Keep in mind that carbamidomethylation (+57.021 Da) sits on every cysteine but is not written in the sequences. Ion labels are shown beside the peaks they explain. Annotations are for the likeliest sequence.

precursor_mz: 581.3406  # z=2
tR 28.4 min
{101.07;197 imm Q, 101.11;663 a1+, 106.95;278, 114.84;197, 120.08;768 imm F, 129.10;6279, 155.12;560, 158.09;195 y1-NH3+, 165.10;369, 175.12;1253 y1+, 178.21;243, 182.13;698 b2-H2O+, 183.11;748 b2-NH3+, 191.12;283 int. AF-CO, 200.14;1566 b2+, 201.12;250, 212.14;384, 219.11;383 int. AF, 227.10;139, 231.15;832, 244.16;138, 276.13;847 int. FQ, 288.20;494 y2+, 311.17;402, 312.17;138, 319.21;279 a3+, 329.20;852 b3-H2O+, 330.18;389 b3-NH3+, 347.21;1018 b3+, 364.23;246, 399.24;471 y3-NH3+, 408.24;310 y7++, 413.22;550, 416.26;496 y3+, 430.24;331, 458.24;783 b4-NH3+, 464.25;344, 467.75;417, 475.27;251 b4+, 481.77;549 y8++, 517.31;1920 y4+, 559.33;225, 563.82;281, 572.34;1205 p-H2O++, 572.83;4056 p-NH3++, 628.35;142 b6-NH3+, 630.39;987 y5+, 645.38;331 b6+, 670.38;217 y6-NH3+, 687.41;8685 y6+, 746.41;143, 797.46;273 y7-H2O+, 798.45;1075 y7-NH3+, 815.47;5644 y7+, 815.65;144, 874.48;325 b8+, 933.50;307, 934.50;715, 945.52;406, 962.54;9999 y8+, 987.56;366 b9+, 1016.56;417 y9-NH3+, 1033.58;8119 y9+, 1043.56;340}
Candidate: KAFQGLTQLR
Reliability: 0.99
PTMs: none | Formula: C52H88N16O14 | Mass error: +0.0 ppm | Explained intensity: 80% | Cleavages seen: 9 of 9 | Measured neutral mass: 1160.667 Da | Cleavage: one end was not made by the enzyme

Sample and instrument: Sample conditions: run type: standard; material: synthetic tryptic peptide pool. The instrument was Orbitrap Fusion ETD, and the fragmentation method was HCD. The peptides are synthetic standards.